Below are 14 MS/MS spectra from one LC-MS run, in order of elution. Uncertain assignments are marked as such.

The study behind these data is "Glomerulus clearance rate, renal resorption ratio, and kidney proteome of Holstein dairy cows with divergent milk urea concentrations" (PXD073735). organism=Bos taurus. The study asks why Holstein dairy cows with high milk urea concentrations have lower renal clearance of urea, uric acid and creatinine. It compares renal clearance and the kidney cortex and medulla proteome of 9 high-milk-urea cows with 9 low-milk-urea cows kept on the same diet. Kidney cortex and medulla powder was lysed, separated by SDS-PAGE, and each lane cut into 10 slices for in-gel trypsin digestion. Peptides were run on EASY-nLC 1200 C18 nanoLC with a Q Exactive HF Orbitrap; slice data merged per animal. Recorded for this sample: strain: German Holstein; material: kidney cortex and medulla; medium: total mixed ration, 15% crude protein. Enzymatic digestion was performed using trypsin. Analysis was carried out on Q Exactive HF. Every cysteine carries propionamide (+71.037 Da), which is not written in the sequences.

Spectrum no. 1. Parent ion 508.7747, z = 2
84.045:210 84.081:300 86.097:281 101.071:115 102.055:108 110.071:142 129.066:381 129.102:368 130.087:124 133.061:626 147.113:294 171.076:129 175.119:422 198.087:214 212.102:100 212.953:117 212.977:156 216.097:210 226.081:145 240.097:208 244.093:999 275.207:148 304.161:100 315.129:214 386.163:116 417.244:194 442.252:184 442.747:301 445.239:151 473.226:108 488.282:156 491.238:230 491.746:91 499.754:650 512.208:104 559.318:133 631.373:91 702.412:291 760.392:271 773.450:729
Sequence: N[Deamidated]QAADQIKK, 70%; alternatively NQ[Deamidated]AADQIKK, 25%
The doubt is over which residue is modified.
Interpreted peaks for the leading candidate:
  147.113 y1 +K
  275.207 y2 +K
  631.373 y5 +DQI
  702.412 y6 +A
  773.450 y7 +A
  244.093 b2 +N[Deamidated]Q
  315.129 b3 +A
  386.163 b4 +A
  129.102 y1-H2O
  130.087 y1-NH3
  442.252 y8-H2O 2+
  442.747 y8-NH3 2+
  226.081 b2-H2O
  216.097 a2
  84.045 imm(Q-NH3)
  84.081 imm(K-NH3)
  86.097 imm(L/I)
  101.071 imm(Q)

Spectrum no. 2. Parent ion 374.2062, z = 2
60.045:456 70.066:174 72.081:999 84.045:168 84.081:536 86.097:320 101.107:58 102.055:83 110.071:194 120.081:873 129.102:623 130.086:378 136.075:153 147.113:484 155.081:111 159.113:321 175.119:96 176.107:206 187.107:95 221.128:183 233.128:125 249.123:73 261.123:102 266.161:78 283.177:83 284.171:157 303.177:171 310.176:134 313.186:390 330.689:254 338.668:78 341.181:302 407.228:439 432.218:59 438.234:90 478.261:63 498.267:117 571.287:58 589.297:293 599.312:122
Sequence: SVT[Dehydrated]APYK, 85%
Error: +2.1 ppm
Matched intensity: 65%
Interpreted peaks:
  147.113 y1 +K
  310.176 y2 +Y
  407.228 y3 +P
  478.261 y4 +A
  330.689 y6 2+ +VT[Dehydrated]
  187.107 b2 +SV
  341.181 b4 +T[Dehydrated]A
  438.234 b5 +P
  129.102 y1-H2O
  130.086 y1-NH3
  60.045 a1
  159.113 a2
  313.186 a4
  155.081 T[Dehydrated]A internal
  233.128 PY-CO internal
  261.123 PY internal
  70.066 imm(P)
  72.081 imm(V)
  84.081 imm(K-NH3)
  101.107 imm(K)
  136.075 imm(Y)

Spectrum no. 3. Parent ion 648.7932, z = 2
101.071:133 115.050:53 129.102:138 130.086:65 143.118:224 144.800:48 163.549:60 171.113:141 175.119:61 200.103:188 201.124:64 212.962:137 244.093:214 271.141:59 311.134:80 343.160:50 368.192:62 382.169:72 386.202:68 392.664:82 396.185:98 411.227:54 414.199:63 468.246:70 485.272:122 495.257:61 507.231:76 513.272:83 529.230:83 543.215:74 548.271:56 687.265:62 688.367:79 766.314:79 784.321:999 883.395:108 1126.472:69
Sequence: GLGGEVPGSHQGSD, 90%
Error: -1.8 ppm
Matched intensity: 68%
Specificity: one end was not made by the enzyme
Interpreted peaks:
  543.215 y5
  687.265 y7 +GS
  784.321 y8 +P
  392.664 y8 2+
  883.395 y9 +V
  1126.472 y12 +GGE
  171.113 b2 +GL
  414.199 b5 +GGE
  513.272 b6 +V
  766.314 y8-H2O
  396.185 b5-H2O
  495.257 b6-H2O
  143.118 a2
  386.202 a5
  485.272 a6
  115.050 GG internal
  244.093 GGE internal
  343.160 GGEV internal
  507.231 PGSHQ internal
  101.071 imm(Q)

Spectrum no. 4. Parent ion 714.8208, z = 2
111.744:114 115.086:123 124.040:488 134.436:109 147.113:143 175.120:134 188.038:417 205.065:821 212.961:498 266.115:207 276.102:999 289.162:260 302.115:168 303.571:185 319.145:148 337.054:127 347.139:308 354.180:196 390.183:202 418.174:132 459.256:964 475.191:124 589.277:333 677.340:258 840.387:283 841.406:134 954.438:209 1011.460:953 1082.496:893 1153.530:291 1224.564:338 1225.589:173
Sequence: GM[Oxidation]AAAGNYAW[Dioxidation]VNR, 85%
Error: +1.3 ppm
Matched intensity: 59%
Interpreted peaks:
  175.120 y1 +R
  289.162 y2 +N
  677.340 y5 +AW[Dioxidation]V
  840.387 y6 +Y
  954.438 y7 +N
  1011.460 y8 +G
  1082.496 y9 +A
  1153.530 y10 +A
  1224.564 y11 +A
  205.065 b2 +GM[Oxidation]
  276.102 b3 +A
  347.139 b4 +A
  418.174 b5 +A
  475.191 b6 +G
  589.277 y4-NH3

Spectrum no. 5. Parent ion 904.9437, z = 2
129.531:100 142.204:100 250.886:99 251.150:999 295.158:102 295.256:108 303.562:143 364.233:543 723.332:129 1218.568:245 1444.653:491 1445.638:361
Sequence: LHIPWGDNSNQLNGDK via the M+1 peak, 60%
Interpreted peaks:
  1444.653 y13
  251.150 b2 +LH
  364.233 b3 +I

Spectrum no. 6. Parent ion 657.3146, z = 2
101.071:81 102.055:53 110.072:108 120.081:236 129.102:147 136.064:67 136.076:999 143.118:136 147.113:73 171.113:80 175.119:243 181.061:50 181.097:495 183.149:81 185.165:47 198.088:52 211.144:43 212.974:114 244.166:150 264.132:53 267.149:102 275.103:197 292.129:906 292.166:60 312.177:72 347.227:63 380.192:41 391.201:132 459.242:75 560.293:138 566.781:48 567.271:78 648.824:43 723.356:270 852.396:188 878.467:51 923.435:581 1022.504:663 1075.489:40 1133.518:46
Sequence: YQVAEYTFHR, 99%
Error: -4.1 ppm
Matched intensity: 75%
Specificity: one end was not made by the enzyme
Interpreted peaks:
  175.119 y1 +R
  312.177 y2 +H
  459.242 y3 +F
  560.293 y4 +T
  723.356 y5 +Y
  852.396 y6 +E
  923.435 y7 +A
  1022.504 y8 +V
  292.129 b2 +YQ
  391.201 b3 +V
  566.781 y9-H2O 2+
  567.271 y9-NH3 2+
  275.103 b2-NH3
  264.132 a2
  143.118 VA-CO internal
  171.113 VA internal
  101.071 imm(Q)
  102.055 imm(E)
  110.072 imm(H)
  120.081 imm(F)
  136.076 imm(Y)

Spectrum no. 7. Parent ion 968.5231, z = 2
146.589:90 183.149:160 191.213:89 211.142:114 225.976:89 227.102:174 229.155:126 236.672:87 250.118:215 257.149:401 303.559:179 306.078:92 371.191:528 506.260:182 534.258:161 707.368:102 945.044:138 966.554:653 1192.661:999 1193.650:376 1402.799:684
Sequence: LE[Methyl]NYPIPEPGPNEVLLK, 40%
Interpreted peaks:
  966.554 y9
  1192.661 y11 +PE
  1402.799 y13 +PI
  257.149 b2 +LE[Methyl]
  371.191 b3 +N
  534.258 b4 +Y
  229.155 a2
  506.260 a4
  183.149 PI-CO internal
  211.142 PI internal
  227.102 PE internal

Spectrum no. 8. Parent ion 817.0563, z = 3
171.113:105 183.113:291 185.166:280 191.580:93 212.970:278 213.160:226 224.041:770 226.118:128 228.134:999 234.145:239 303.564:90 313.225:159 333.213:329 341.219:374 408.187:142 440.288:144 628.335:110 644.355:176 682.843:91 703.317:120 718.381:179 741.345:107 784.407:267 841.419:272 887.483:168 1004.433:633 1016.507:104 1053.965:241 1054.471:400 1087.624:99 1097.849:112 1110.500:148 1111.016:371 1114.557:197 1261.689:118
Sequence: VQLTYLPHGCPKTSSEEEDSR via the M+2 peak, 35%; alternatively NLLTFDWCYKCTFFMVFK via the M+1 peak, 10%
Different peptides fit this precursor.
Interpreted peaks for the leading candidate:
  1053.965 y18 2+
  1110.500 y19 2+ +L
  228.134 b2 +VQ
  341.219 b3 +L
  313.225 a3
  1054.471 y18 2+ isotope

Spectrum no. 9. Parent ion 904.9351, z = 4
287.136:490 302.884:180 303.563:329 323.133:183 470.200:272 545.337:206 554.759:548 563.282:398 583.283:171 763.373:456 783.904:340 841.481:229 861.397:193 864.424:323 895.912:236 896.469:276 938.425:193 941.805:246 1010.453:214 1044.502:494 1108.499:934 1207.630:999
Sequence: TGQLYPFSLSSDPHSATFTLTNAAPM[Oxidation]TPSFQER via the M+1 peak, 55%
Interpreted peaks:
  763.373 y6
  864.424 y7 +T
  1108.499 y9 +PM[Oxidation]
  554.759 y9 2+
  287.136 b3 +TGQ
  563.282 b5 +LY

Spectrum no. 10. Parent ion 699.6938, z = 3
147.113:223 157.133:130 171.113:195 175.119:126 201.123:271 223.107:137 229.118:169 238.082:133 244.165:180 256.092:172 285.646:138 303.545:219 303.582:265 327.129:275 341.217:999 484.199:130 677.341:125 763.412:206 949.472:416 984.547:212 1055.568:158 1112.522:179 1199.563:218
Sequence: VALNAVDTISYGEFQFPPK via the M+1 peak, 85%
Matched intensity: 55%
Interpreted peaks:
  147.113 y1 +K
  244.165 y2 +P
  341.217 y3 +P
  763.412 y6 +FQF
  949.472 y8 +GE
  1199.563 y10 +SY
  171.113 b2 +VA
  984.547 b10
  201.123 IS internal

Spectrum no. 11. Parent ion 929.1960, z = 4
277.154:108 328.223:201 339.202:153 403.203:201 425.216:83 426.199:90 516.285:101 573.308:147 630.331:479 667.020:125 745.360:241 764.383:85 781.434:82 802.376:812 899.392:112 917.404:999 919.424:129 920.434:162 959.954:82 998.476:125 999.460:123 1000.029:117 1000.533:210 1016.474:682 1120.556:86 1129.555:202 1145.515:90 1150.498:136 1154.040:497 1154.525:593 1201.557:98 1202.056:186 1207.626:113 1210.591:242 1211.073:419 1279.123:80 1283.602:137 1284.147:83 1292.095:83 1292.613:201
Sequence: GTGLNPLQFDNPAELHVDDTGDIYIVDGDGGLNNR via the M+2 peak, 85%
Matched intensity: 71%
Interpreted peaks:
  403.203 y3 +NNR
  516.285 y4 +L
  573.308 y5 +G
  630.331 y6 +G
  745.360 y7 +D
  802.376 y8 +G
  917.404 y9 +D
  1016.474 y10 +V
  1129.555 y11 +I
  1292.613 y12 +Y
  959.954 b18 2+
  1154.040 b22 2+
  1210.591 b23 2+ +I
  1292.095 b24 2+ +Y
  899.392 y9-H2O
  998.476 y10-H2O
  999.460 y10-NH3
  425.216 b5-H2O
  426.199 b5-NH3
  764.383 b8-NH3
  1145.515 b22-NH3 2+
  1201.557 b23-H2O 2+
  1202.056 b23-NH3 2+
  1283.602 b24-NH3 2+
  277.154 IY internal
  339.202 PLQ internal

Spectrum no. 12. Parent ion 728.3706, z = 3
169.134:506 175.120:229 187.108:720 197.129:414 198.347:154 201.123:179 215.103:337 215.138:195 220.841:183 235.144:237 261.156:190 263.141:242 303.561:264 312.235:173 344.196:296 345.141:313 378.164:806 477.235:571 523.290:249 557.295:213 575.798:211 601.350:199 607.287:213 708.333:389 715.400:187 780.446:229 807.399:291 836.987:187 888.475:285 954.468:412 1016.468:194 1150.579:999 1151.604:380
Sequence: DVYVVTDQIPVFVTMSQKN, 99%
Error: -3.7 ppm
Matched intensity: 69%
Specificity: one end was not made by the enzyme
Interpreted peaks:
  261.156 y2 +KN
  607.287 y5 +MSQ
  708.333 y6 +T
  807.399 y7 +V
  954.468 y8 +F
  1150.579 y10 +PV
  575.798 y10 2+
  215.103 b2 +DV
  378.164 b3 +Y
  477.235 b4 +V
  187.108 a2
  169.134 PV-CO internal
  197.129 PV internal
  201.123 VT internal
  235.144 VY-CO internal
  263.141 VY internal
  344.196 PVF internal
  345.141 TDQ internal

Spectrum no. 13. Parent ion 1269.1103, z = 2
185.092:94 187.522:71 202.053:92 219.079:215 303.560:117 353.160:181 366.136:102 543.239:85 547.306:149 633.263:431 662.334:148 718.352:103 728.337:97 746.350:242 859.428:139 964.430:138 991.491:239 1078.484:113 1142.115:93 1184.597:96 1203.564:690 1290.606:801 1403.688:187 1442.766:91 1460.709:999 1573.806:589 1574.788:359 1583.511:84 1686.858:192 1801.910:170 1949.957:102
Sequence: AM[Oxidation]PSWFDIIGLSPDSLEDETGIK, 98%
Error: +0.7 ppm
Matched intensity: 73%
Specificity: one end was not made by the enzyme
Interpreted peaks:
  547.306 y5
  662.334 y6 +D
  991.491 y9 +SLE
  1203.564 y11 +PD
  1290.606 y12 +S
  1403.688 y13 +L
  1460.709 y14 +G
  1573.806 y15 +I
  1686.858 y16 +I
  1801.910 y17 +D
  219.079 b2 +AM[Oxidation]
  964.430 b8
  185.092 PS internal
  633.263 PSWFD internal
  746.350 PSWFDI internal

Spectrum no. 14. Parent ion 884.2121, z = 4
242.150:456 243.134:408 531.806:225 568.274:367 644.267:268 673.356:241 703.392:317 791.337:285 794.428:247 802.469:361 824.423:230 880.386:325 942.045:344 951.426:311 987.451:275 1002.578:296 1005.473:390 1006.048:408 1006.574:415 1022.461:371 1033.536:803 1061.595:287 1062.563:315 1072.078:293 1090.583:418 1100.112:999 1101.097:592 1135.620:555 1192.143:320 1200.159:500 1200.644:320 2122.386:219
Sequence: EEFQQFAAALQAGMEIGWLRPVIGPQ[Deamidated]YLLEK, 80%
Interpreted peaks:
  794.428 y6
  1061.595 y9 +IGP
  942.045 y16 2+
  1006.574 y17 2+ +E
  1072.078 y18 2+ +M
  1200.159 y21 2+ +QAG
  880.386 b7
  951.426 b8 +A
  1022.461 b9 +A
  644.267 b5-H2O
  791.337 b6-H2O